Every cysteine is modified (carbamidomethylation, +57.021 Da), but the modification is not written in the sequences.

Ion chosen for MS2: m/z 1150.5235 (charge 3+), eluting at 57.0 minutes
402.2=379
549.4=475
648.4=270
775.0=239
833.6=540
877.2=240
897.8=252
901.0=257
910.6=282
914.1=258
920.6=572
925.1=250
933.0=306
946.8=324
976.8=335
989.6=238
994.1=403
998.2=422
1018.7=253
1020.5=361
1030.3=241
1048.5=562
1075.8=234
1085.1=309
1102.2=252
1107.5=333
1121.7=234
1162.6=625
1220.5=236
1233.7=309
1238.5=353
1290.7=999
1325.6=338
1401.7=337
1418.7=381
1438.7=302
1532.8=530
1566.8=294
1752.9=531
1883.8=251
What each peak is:
y4 402.2
y5 +F 549.4
y6 +V 648.4
y8 +GQ 833.6
y9 +S 920.6
y10 +Q 1048.5
y11 +N 1162.6
y12 +A 1233.7
y13 +G 1290.7
y14 +Q 1418.7
y15 +N 1532.8
y17 +GY 1752.9
y17++ 877.2
y18 +M 1883.8
b9 1020.5
b10 +S 1107.5
b11 +M 1238.5
b12 +S 1325.6
b13 +L 1438.7
b14 +Q 1566.8
b26++ 1401.7
b11-H2O 1220.5
b14-H2O++ 775.0
Call: LGTEKCDDTSMSLQMGYNQGANQSGQVFGLGR
Reliability: 99%
Competing matches: none
Calculated mass: 3448.5446 Da
Share of listed intensity explained: 66%
Bond coverage: 18 of 31
Organism: Pogona vitticeps
Neutral mass: 3448.549 Da

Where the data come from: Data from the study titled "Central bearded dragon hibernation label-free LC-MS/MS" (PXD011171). The analysed material came from Pogona vitticeps. Digest: trypsin. Data acquired on Orbitrap Fusion Lumos. Fragment m/z values are accurate only to about 0.5.